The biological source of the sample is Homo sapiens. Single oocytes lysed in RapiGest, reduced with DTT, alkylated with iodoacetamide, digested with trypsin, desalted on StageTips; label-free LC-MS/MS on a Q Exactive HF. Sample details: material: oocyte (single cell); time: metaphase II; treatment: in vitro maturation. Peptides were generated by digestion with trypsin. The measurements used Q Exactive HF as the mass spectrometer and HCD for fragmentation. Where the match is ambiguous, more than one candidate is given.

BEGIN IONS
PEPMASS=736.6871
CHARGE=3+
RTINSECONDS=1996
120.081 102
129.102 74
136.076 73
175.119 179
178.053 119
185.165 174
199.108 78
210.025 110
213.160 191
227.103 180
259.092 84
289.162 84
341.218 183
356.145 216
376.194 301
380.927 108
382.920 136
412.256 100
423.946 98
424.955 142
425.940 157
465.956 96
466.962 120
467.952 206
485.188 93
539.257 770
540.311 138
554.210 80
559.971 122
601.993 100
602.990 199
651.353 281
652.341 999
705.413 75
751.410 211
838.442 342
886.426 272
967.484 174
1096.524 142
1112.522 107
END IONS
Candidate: VLQAQGSSDPEEESVLYSNR (high, 99%)
Modified residues: none; Theoretical neutral mass: 2207.0342 Da; Bond coverage: 14 of 19; Protein match: Mitochondrial import receptor subunit TOM34 (TOMM34, Q15785); Protein positions: 38-57; Taxon: Homo sapiens; Precursor neutral mass: 2207.039 Da; Order not fixed by the main ion series: V1-L2, G6-D9, P10-E11
Assignments:
m/z 652.34: y5
m/z 539.26: y4
m/z 838.44: y7
m/z 376.19: y3
m/z 886.43: b9
m/z 356.15: internal PEE
m/z 751.41: y6
m/z 213.16: b2
m/z 341.22: b3
m/z 227.10: internal PE
m/z 175.12: y1
m/z 185.17: a2
m/z 967.48: y8
m/z 1096.52: y9
m/z 540.31: b5
m/z 1112.52: b11
m/z 412.26: b4
m/z 485.19: internal PEEE
m/z 259.09: internal EE
m/z 289.16: y2
m/z 199.11: internal PE-CO
m/z 136.08: immonium Y